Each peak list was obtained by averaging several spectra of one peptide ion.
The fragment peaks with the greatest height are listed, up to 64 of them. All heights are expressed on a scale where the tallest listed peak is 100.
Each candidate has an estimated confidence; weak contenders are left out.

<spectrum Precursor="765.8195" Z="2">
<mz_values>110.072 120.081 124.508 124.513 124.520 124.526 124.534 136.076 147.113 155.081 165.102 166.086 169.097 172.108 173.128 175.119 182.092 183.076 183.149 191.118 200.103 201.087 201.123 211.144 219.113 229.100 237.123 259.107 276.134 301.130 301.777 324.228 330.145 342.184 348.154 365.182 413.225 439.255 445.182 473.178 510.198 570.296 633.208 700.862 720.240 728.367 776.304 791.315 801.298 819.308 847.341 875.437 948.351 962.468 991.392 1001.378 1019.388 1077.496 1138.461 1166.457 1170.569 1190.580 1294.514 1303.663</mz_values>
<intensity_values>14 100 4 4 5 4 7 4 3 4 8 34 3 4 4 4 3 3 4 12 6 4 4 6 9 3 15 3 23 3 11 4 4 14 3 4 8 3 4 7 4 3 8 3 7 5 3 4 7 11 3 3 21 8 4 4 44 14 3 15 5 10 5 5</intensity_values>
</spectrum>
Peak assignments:
166.086	y_1 +F
237.123	y_2 +A
365.182	y_3 +Q
473.178	b_4
633.208	b_5 +C(+57.02)
720.240	b_6 +S
819.308	b_7 +V
948.351	b_8 +E
1019.388	b_9 +A
510.198	b_9(2+)
1166.457	b_10 +F
1294.514	b_11 +Q
219.113	y_2-H2O
348.154	y_3-NH3
801.298	b_7-H2O
1001.378	b_9-H2O
445.182	a_4
791.315	a_7
991.392	a_9
1138.461	a_10
172.108	internal QA-CO
183.076	internal EA-H2O
200.103	internal QA
201.087	internal EA
276.134	internal FQ
301.130	internal YH
110.072	immonium H
120.081	immonium F
136.076	immonium Y
Best hit: GDYHC(+57.02)SVEAFQAF [99%]
Modified residues: carbamidomethylation on C5; Chemical formula: C68H91N17O22S; Theoretical neutral mass: 1529.6245 Da

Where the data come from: Sample from Escherichia coli. MS2 fragmentation method: HCD.